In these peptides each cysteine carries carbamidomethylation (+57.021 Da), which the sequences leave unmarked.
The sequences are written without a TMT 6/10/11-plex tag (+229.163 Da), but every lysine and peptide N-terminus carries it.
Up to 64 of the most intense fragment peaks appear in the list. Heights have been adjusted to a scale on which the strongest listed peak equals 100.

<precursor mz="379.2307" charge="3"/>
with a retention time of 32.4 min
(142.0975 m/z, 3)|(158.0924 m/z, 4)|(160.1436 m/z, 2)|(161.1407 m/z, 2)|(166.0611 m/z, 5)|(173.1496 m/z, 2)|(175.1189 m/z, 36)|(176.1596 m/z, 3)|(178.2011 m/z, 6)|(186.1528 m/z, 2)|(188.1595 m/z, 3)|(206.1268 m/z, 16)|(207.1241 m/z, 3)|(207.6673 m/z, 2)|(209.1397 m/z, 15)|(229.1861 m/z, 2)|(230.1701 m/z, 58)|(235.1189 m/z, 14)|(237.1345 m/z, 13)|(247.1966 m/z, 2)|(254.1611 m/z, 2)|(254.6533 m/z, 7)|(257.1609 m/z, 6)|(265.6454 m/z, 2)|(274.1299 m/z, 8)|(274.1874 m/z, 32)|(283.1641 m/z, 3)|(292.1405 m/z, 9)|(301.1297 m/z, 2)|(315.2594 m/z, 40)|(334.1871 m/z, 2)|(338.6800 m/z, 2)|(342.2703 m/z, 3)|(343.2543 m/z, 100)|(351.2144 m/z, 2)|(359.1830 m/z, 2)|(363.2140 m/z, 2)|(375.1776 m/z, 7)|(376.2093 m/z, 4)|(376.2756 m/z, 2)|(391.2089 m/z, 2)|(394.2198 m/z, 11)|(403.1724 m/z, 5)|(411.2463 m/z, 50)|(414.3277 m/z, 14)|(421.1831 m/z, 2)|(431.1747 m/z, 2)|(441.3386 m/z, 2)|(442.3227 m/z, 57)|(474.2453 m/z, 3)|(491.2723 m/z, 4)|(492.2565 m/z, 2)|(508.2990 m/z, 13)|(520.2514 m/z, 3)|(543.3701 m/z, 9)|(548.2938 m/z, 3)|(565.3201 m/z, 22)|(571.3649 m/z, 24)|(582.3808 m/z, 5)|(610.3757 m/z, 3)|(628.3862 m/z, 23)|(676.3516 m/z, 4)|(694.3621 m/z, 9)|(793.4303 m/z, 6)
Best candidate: LVEGPHVR, probability 0.99
Modified residues: only the fixed ones
Monoisotopic mass: 1134.6712 Da
Bonds covered: 7 of 7
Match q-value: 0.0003
Taxon: Mus musculus
Matched peaks: 175.12 [y1], 274.19 [y2], 411.25 [y3], 206.13 [y3++], 508.30 [y4], 254.65 [y4++], 565.32 [y5], 283.16 [y5++], 694.36 [y6], 793.43 [y7], 343.25 [b1], 442.32 [b2], 571.36 [b3], 628.39 [b4], 158.09 [y1-NH3], 257.16 [y2-NH3], 394.22 [y3-NH3], 491.27 [y4-NH3], 548.29 [y5-NH3], 676.35 [y6-H2O], 338.68 [y6-H2O++], 610.38 [b4-H2O], 315.26 [a1], 414.33 [a2], 543.37 [a3], 207.12 [int(PH-CO)], 209.14 [int(HV-CO)], 235.12 [int(PH)], 237.13 [int(HV)], 292.14 [int(GPH)], 334.19 [int(PHV)], 391.21 [int(GPHV)], 421.18 [int(EGPH)], 230.17 [tag ion]

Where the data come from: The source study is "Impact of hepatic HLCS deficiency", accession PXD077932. The biological material was derived from Mus musculus. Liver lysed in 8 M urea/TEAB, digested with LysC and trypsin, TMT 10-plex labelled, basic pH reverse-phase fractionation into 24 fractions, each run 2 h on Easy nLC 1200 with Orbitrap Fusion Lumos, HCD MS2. The digesting enzyme was trypsin. Acquisition details: instrument Orbitrap Fusion Lumos, fragmentation HCD.